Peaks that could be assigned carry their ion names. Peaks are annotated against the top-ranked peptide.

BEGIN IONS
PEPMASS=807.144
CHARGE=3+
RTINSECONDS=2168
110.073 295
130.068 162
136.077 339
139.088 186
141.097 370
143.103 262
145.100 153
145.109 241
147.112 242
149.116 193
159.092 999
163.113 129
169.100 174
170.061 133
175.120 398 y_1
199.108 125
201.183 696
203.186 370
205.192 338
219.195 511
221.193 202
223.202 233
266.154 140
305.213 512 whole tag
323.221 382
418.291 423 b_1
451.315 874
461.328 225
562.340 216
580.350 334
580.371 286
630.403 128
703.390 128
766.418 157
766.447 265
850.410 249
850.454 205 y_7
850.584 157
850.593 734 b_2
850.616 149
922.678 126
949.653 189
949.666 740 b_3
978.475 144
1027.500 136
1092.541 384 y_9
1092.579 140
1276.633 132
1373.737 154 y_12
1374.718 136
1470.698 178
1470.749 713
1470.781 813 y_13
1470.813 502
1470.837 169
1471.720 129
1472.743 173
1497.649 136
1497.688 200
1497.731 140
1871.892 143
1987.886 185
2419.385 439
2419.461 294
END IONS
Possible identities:
1) [iTRAQ8plex]-LK[iTRAQ8plex]VPPAINQFTQALDR (prob. 0.90)
Modifications: an iTRAQ 8-plex tag on the N-terminus and an iTRAQ 8-plex tag on K2
Bonds covered: 7 of 15
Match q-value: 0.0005
Organism: Felis catus
Precursor neutral mass: 2418.410 Da

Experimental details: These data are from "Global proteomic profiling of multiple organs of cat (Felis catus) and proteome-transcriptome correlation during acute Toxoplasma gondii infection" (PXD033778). Taxon: Felis catus. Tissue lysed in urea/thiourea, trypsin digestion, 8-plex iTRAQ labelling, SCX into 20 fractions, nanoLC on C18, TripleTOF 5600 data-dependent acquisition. The sample: time: 7 days post-infection. The protease here was trypsin. The instrument was TripleTOF 5600.